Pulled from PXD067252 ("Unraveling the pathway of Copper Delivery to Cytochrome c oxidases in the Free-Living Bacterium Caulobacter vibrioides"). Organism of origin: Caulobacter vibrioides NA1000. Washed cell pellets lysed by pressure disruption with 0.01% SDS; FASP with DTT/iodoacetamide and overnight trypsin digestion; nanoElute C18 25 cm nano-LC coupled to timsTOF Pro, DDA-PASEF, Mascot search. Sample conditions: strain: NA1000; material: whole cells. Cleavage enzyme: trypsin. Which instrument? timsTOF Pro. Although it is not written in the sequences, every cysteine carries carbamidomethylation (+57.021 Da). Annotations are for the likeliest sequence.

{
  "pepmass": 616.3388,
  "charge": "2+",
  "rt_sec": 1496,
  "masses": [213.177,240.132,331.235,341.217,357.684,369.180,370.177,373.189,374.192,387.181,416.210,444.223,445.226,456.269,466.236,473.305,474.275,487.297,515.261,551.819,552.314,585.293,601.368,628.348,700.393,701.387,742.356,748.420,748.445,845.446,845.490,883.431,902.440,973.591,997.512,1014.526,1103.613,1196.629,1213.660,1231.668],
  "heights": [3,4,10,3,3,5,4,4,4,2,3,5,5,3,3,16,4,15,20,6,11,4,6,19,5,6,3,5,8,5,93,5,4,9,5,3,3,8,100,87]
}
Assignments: y8 at 845.490; precursor at 1231.668; PFQAA internal at 515.261; PFQAAL internal at 628.348; y5 at 473.305; y9++ at 487.297; y3 at 331.235; y9 at 973.591; y7 at 748.445; y10++ at 551.819; y6 at 601.368; b8-H2O at 883.431; b9-NH3 at 997.512; b3-H2O at 369.180; PFQA internal at 444.223; PFQ internal at 373.189; b4-H2O at 466.236; b9 at 1014.526
Ranked matches:
1. EEKPFQAALAK	99%
Mods: none
Formula: C56H90N14O17
Matched intensity: 63%
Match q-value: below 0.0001
Protein match: Glucosyltransferase (CCNA_00501, A0A0H3C602)
Taxon: Caulobacter vibrioides
Observed mass: 1230.663 Da